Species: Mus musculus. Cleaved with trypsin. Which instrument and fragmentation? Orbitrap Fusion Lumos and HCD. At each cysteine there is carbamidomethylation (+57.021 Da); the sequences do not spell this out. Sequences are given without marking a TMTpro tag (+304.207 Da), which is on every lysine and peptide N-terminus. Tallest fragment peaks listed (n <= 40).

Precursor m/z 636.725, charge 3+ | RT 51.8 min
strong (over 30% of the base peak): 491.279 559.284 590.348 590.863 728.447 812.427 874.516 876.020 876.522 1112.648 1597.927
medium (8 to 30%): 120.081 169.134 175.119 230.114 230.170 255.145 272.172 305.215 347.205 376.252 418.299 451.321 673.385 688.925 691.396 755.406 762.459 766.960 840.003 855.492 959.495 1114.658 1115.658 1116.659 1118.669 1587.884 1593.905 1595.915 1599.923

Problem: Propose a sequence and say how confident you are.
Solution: AAATKEPVFIPR
P(correct): 0.99
Alternatives: none

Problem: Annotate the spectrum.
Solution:
120.081 → imm F
175.119 → y1
255.145 → y2-NH3
272.172 → y2
305.215 → whole tag
376.252 → b1
590.863 → b6 2+
688.925 → b8 2+
728.447 → y6
762.459 → b9 2+
766.960 → y11 2+

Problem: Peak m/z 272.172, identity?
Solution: The ion observed at m/z 272.172 is y2. It represents the last 2 residues (PR), charge 1+.

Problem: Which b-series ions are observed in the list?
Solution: b1, b6, b8 and b9.

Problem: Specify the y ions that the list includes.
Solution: y1, y2, y6 and y11.

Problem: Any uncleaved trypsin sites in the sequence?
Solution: 1, C-terminal to K5.